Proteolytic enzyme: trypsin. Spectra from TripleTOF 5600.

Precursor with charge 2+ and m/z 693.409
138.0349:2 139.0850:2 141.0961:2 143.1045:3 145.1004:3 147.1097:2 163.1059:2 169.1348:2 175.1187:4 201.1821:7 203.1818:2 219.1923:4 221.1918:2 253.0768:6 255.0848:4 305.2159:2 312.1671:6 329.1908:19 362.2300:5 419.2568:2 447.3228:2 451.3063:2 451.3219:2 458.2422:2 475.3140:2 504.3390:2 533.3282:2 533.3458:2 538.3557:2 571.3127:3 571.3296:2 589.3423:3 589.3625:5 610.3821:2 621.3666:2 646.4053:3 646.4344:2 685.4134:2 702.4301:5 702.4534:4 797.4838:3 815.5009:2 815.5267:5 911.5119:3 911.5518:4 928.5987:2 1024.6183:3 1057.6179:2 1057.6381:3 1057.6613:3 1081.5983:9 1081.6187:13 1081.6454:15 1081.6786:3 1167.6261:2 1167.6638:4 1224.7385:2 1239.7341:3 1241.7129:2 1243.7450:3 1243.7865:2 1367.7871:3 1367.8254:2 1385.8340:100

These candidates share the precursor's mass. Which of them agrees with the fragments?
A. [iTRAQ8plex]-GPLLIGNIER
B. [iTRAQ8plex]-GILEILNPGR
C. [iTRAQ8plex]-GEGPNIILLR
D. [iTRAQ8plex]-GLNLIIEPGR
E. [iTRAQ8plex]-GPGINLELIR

Choice D, [iTRAQ8plex]-GLNLIIEPGR.

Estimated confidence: 99%
What each peak is:
175.1187,y1
312.1671,y3-NH3
329.1908,y3
362.2300,b1
447.3228,a2
458.2422,y4
475.3140,b2
571.3127,y5
589.3625,b3
685.4134,b4-NH3
702.4534,b4
797.4838,y7
815.5267,b5
928.5987,b6
1024.6183,y9
1057.6613,b7
1385.8340,p